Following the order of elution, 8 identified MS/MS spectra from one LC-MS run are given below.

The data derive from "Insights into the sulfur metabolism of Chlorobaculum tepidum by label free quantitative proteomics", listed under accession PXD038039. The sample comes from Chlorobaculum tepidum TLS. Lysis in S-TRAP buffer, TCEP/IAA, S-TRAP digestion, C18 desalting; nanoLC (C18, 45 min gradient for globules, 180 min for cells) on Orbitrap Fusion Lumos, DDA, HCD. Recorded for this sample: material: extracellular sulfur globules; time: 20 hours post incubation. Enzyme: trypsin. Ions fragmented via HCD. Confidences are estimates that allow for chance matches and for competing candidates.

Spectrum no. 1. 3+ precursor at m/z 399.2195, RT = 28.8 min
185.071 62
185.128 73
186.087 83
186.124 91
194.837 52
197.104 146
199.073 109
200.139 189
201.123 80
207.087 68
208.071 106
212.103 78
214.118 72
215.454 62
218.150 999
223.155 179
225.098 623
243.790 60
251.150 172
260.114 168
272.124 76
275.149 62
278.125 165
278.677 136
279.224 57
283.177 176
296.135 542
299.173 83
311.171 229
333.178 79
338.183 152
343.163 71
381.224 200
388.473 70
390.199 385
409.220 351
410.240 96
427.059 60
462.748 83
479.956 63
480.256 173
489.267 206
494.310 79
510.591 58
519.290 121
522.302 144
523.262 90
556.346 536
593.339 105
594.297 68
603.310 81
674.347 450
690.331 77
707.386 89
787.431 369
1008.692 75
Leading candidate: LASHLANVGDAK
Est. probability: 0.99
Modified residues: none
Precursor error: +0.8 ppm
Share of listed intensity explained: 54%
Cleavages seen: 9 of 11
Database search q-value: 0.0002
Explained peaks: y2 at 218.150; int ASH at 296.135; y7 at 674.347; y4 at 390.199; y8 at 787.431; b4 at 409.220; y5 at 489.267; a4 at 381.224; y2-18 at 200.139; int ASH-18 at 278.125; int SHL at 338.183; b5 at 522.302; b6 at 593.339; b7 at 707.386; int LAN at 299.173; y9^2+ at 462.748; y6 at 603.310; y2-17 at 201.123; y3 at 333.178; a5 at 494.310; int VGD at 272.124; b2 at 185.128; int VGDA at 343.163

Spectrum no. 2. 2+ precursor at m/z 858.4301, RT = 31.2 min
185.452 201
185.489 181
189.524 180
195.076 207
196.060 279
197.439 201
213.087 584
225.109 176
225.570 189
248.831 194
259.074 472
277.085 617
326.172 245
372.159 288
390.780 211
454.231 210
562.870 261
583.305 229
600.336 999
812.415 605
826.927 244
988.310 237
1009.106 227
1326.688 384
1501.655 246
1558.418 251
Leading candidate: EM(+15.99)ISEAVKPDPDLQK
Est. probability: 0.90
Modified residues: oxidation on M2
Precursor error: +0.5 ppm
Share of listed intensity explained: 57%
Cleavages seen: 4 of 14
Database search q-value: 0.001
Explained peaks: y5 at 600.336; b2 at 277.085; y7 at 812.415; b2-64 at 213.087; b2-18 at 259.074; y12 at 1326.688; b3-18 at 372.159; b3-64 at 326.172; y5-17 at 583.305; int PDLQ at 454.231

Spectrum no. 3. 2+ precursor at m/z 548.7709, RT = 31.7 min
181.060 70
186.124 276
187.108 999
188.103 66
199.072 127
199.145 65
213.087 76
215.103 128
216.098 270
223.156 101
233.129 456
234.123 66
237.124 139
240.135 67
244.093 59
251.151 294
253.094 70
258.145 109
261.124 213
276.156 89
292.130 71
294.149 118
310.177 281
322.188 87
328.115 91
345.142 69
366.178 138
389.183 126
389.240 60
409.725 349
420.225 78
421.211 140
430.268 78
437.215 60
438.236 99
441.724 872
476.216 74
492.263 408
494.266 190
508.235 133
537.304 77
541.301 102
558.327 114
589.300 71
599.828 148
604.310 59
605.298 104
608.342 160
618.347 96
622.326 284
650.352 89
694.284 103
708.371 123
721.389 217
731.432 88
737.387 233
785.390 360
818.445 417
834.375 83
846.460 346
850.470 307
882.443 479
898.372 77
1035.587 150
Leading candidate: DVPYQSLM(+15.99)K
Est. probability: 0.99
Modified residues: oxidation on M8
Precursor error: +0.2 ppm
Share of listed intensity explained: 44%
Cleavages seen: 5 of 8
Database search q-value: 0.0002
Explained peaks: a2 at 187.108; y7^2+ at 441.724; y7 at 882.443; y7-64 at 818.445; y6 at 785.390; y7-64^2+ at 409.725; y5 at 622.326; y6-64 at 721.389; y4 at 494.266; b2 at 215.103; int PYQ at 389.183; y2 at 294.149; y5-64 at 558.327; y5-17 at 605.298; y4-64 at 430.268; int PYQS at 476.216; int PYQSL at 589.300; y5-18 at 604.310

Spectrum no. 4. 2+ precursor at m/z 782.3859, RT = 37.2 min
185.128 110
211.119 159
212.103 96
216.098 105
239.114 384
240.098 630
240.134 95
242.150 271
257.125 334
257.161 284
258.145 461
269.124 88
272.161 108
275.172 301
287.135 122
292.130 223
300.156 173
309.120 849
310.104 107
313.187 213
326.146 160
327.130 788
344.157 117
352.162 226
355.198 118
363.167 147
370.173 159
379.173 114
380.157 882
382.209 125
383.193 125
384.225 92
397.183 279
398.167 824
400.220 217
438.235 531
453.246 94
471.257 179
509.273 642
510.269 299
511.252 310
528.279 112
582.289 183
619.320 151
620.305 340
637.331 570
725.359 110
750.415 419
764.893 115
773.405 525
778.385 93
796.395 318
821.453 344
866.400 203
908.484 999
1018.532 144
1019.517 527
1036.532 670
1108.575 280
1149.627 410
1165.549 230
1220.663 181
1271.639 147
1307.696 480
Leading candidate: LADVEGLYQEEAAR
Est. probability: 0.90
Modified residues: none
Precursor error: -0.3 ppm
Share of listed intensity explained: 4%
Cleavages seen: 4 of 13
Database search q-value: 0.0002
Explained peaks: y10 at 1165.549; y7 at 866.400; b3 at 300.156; b2 at 185.128; a3 at 272.161
Probably co-isolated: QQSALQSAIQAYQK (2+), giving b2 at 257.125; y2 at 275.172; b3 at 344.157; y3 at 438.235; y4 at 509.273; b5 at 528.279; y5 at 637.331; y6 at 750.415; y7 at 821.453; y8 at 908.484; y10 at 1149.627; y11 at 1220.663; y12 at 1307.696

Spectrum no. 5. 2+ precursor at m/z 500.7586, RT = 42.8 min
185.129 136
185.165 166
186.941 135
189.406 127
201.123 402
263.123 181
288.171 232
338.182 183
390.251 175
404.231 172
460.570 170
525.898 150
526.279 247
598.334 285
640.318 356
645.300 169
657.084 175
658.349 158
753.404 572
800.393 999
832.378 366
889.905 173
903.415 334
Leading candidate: SLSDFLYR
Est. probability: 0.90
Modified residues: none
Precursor error: +0.1 ppm
Share of listed intensity explained: 31%
Cleavages seen: 3 of 7
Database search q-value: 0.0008
Explained peaks: y6 at 800.393; b2 at 201.123; y4 at 598.334; y2 at 338.182

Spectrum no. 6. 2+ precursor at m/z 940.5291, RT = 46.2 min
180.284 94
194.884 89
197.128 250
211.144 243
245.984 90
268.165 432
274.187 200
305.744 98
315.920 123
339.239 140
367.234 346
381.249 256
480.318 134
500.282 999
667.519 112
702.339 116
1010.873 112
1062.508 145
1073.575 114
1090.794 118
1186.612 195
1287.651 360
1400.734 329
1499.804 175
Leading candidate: IPVAVITNGSLLSDPEVR
Est. probability: 0.90
Modified residues: none
Precursor error: +1.2 ppm
Share of listed intensity explained: 77%
Cleavages seen: 8 of 17
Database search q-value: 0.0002
Explained peaks: y4 at 500.282; int PVA at 268.165; y12 at 1287.651; int PVAV at 367.234; y13 at 1400.734; b4 at 381.249; int PV at 197.128; b2 at 211.144; y2 at 274.187; y11 at 1186.612; y14 at 1499.804; b5 at 480.318; y6 at 702.339

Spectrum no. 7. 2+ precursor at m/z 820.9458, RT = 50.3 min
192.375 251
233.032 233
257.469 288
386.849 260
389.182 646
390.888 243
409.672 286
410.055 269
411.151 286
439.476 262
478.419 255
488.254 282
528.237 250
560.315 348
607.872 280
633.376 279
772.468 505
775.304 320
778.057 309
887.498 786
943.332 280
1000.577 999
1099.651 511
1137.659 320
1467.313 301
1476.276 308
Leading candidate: LPDSEVLDLVSLANR
Est. probability: 0.90
Modified residues: none
Precursor error: -0.6 ppm
Share of listed intensity explained: 34%
Cleavages seen: 5 of 14
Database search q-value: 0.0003
Explained peaks: y9 at 1000.577; y8 at 887.498; y10 at 1099.651; y7 at 772.468; y5 at 560.315

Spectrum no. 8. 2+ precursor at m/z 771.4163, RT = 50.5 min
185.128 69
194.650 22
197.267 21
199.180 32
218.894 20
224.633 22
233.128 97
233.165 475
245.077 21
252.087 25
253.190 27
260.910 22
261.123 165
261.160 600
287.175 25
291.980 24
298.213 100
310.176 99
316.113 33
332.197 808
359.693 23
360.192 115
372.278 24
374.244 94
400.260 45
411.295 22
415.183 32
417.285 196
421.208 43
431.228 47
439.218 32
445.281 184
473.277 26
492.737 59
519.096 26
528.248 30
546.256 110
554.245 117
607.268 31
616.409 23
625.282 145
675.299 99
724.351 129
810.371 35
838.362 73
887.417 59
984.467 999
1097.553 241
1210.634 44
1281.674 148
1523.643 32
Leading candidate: FLAIIPYVADEYK
Est. probability: 0.99
Modified residues: none
Precursor error: +0.2 ppm
Share of listed intensity explained: 89%
Cleavages seen: 10 of 12
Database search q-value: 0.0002
Explained peaks: y8 at 984.467; b3 at 332.197; b2 at 261.160; a2 at 233.165; y9 at 1097.553; a4 at 417.285; b4 at 445.281; int PY at 261.123; y11 at 1281.674; y5 at 625.282; y6 at 724.351; y4 at 554.245; int PYV at 360.192; int PYVAD at 546.256; int LAI at 298.213; int PYVADE at 675.299; y2 at 310.176; int PY-28 at 233.128; int LA at 185.128; y8^2+ at 492.737; y7 at 887.417; int PYVA at 431.228; y10 at 1210.634; y3-18 at 421.208; int ADE at 316.113; y3 at 439.218; int VADE at 415.183; y5-18 at 607.268; int IPYV at 473.277; int LAII at 411.295; int DE at 245.077